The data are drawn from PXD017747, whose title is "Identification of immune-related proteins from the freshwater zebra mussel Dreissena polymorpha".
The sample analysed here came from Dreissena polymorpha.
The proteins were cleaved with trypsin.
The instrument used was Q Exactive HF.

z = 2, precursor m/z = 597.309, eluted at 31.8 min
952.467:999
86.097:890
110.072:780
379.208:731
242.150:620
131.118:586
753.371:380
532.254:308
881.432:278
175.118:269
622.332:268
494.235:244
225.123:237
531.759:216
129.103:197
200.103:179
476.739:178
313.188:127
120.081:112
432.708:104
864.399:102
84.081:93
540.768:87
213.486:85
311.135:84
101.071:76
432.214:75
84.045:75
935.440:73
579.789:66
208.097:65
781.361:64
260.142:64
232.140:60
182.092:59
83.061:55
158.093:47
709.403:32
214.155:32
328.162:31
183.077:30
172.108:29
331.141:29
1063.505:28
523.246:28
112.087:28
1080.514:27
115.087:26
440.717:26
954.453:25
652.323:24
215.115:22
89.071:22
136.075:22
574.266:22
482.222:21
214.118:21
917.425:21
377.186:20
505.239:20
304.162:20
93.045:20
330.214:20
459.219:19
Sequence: LQAQMKDFGR
How sure: almost certain, 99%
Also possible: none close
Modified residues: none
Chemical formula: C51H84N16O15S
Calculated mass: 1192.6023 Da
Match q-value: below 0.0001
Source protein: Myosin motor domain-containing protein (DPMN_026642, A0A9D4RDQ0)
Species: Dreissena polymorpha
Observed mass: 1192.603 Da
Residues whose order the peaks leave open: none
Fragment annotation:
952.467	y8
86.097	imm(L/I)
379.208	y3
242.150	b2
753.371	y6
532.254	y9-NH3 2+
881.432	y7
175.118	y1
622.332	y5
494.235	y4
225.123	b2-NH3
531.759	y9-H2O 2+
200.103	internal-QA
476.739	y8 2+
313.188	b3
120.081	imm(F)
432.708	y7-NH3 2+
864.399	y7-NH3
84.081	imm(K-NH3)
540.768	y9 2+
101.071	imm(Q)
432.214	y7-H2O 2+
84.045	imm(Q-NH3)
935.440	y8-NH3
260.142	internal-MK
232.140	y2
158.093	y1-NH3
214.155	a2
328.162	internal-QAQ
172.108	internal-QA-CO
331.141	internal-AQM
1063.505	y9-NH3
112.087	imm(R-NH3)
1080.514	y9
215.115	y2-NH3
377.186	y6 2+